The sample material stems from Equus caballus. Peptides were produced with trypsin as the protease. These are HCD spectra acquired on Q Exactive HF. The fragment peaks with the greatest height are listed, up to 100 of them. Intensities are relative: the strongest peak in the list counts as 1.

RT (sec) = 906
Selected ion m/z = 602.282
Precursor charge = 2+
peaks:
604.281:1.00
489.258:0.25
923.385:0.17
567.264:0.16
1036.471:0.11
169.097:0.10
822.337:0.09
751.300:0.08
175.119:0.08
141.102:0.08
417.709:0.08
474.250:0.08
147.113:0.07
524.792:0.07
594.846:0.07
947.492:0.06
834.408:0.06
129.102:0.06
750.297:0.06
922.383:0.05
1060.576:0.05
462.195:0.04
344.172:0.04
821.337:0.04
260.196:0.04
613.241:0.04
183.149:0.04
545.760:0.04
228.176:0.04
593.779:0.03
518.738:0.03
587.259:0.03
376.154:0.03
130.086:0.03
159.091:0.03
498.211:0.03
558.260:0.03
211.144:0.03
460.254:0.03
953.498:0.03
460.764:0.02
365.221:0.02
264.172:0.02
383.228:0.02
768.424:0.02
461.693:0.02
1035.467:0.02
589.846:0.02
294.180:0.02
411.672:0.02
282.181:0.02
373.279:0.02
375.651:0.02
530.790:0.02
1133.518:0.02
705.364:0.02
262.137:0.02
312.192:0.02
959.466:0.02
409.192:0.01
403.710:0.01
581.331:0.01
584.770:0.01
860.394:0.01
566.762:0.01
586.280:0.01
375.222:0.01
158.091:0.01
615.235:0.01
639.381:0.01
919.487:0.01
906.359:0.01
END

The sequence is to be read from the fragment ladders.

With m/z 602.282 and charge 2+, the precursor has a neutral mass of 1202.549 Da.

y series (read from the C-terminus; start 19.018, water plus a proton):
y1 175.119: +156.101 = R
y3 498.211: +323.092 = possibly C(+57.02) + Y
y4 613.241: +115.030 = D
y5 750.297: +137.056 = H
y6 821.337: +71.040 = A
y7 922.383: +101.046 = T
y8 1035.467: +113.084 = L/I
Beyond the last y ion, up to the whole peptide (MH+): 168.09 = possibly A + P

Reading the b ions from the N-terminus, with a proton (1.007) as the start:
b2 169.097: +168.090 = possibly A + P
b3 282.181: +113.084 = L/I
b4 383.228: +101.047 = T

Putting the steps together: <gap 168.090>LTAHD<gap 323.092>R. This is not a full sequence. Mass does not tell L from I, so L stands for either.

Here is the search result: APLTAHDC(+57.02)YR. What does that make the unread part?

- AP: calculated 168.090, observed 168.090
- C(+57.02)Y: calculated 323.094, observed 323.092
The whole peptide comes to 1202.550 Da, against 1202.549 measured.

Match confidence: 0.99
Assigned peaks: b2 at 169.097, y1 at 175.119, a2 at 141.102, y5 at 750.297, y7 at 922.383, y6 at 821.337, y4 at 613.241, y3 at 498.211, b4-H2O at 365.221, b3-H2O at 264.172, b4 at 383.228, y7^2 at 461.693, y8 at 1035.467, b3 at 282.181, y5^2 at 375.651, y9^2 at 566.762, y1-NH3 at 158.091